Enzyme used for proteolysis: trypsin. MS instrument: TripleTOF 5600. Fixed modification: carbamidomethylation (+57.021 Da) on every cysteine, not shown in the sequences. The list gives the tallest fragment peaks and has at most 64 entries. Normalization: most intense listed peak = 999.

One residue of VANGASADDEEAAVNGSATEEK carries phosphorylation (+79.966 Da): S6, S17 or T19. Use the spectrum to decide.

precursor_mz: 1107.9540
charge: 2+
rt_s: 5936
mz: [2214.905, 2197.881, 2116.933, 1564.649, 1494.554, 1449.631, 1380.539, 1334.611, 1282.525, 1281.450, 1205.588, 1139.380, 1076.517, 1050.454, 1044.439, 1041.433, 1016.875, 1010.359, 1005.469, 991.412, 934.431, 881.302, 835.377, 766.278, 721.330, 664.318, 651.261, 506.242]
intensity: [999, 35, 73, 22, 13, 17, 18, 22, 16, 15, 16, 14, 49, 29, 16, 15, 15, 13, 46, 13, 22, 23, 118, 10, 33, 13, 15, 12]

Position of the modification: S6. Written out: VANGAS[Phospho]ADDEEAAVNGSATEEK. Ion(s) y8 at 835.377, y10 at 1005.469 and y11 at 1076.517: match for S6, no match for S17. Compatible with y8 at 835.377, y10 at 1005.469 and y11 at 1076.517: S6. Not compatible: T19.

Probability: 99%
Peak assignments:
p	2214.905
y8	835.377
y11	1076.517
y10	1005.469
y7	721.330
b9	881.302
y9	934.431
y13	1334.611
y15	1564.649
b14	1380.539
y14	1449.631
y12	1205.588
b7	651.261
b13	1281.450
b11	1139.380
y6	664.318
b10	1010.359
b15	1494.554
y4	506.242
b8	766.278